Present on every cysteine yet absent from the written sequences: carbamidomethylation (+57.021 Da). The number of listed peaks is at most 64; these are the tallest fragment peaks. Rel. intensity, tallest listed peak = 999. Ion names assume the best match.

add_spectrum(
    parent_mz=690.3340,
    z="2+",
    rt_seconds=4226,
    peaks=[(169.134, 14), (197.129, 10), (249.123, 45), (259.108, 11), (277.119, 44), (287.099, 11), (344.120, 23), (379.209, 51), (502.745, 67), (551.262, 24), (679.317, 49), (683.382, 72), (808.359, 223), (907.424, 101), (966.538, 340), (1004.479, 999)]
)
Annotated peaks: 379.209 = y3, 551.262 = y5, 679.317 = y6, 808.359 = y7, 907.424 = y8, 1004.479 = y9, 502.745 = y9++, 277.119 = b2, 259.108 = b2-H2O, 249.123 = a2, 169.134 = internal VP-CO, 197.129 = internal VP
First choice: EFVPVEQGDGFR
Estimated confidence: 0.99
Molecular formula: C62H90N16O20
Calculated mass: 1378.6517 Da
Error: +1.2 ppm
Share of listed intensity explained: 79%
Protein match: Electron transfer flavoprotein-ubiquinone oxidoreductase, mitochondrial (ETFDH, Q16134)
Residues: 567-578
Taxon: Homo sapiens
Order taken from the database: E1-F2, G8-D9, G10-R12

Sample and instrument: The sample material stems from Homo sapiens. Recorded for this sample: clinical group: ovarian cancer metastasis; extract: ECM enrichment, urea solubilization, trypsin digest. Digestion: trypsin. Instrument: Q Exactive.